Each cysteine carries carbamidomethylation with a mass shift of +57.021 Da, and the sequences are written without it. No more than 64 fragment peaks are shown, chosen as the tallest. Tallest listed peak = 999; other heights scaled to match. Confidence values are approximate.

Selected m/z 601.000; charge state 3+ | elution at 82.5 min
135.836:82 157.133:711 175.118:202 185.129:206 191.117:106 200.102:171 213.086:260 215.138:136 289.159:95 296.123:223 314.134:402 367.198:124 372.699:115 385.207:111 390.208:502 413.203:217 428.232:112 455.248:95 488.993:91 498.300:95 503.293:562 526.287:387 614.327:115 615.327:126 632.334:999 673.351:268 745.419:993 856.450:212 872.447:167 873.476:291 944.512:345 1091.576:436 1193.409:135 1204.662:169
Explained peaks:
mz,ion
632.334,y5+
745.419,y6+
157.133,a2+
503.293,y4+
390.208,y3+
1091.576,y9+
314.134,PDT internal
526.287,PDTVL internal
944.512,y8+
873.476,y7+
673.351,PDTVLF internal
213.086,PD internal
296.123,PDT-H2O internal
413.203,PDTV internal
856.450,y7-NH3+
185.129,b2+
175.118,y1+
200.102,AQ internal
1204.662,y10+
215.138,LT internal
614.327,y5-H2O+
428.232,y7-H2O++
289.159,y2+
Candidate sequences:
  ALPDTVLFAQLELTNR	secure, 99%
PTMs: none
Chemical formula: C81H133N21O25
Monoisotopic mass: 1799.9781 Da
Share of listed intensity explained: 87%
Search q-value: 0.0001
Observed mass: 1799.978 Da
Order taken from the database: A1-L2, P3-V6

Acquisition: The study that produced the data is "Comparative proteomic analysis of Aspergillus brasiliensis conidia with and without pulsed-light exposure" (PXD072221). Taxon: Aspergillus brasiliensis CBS 101740. Sample details: strain: CBS 101740; material: conidia; treatment: pulsed light; dose: 1.24 J/cm2. Protein digestion was performed with trypsin. Recorded on Q Exactive HF.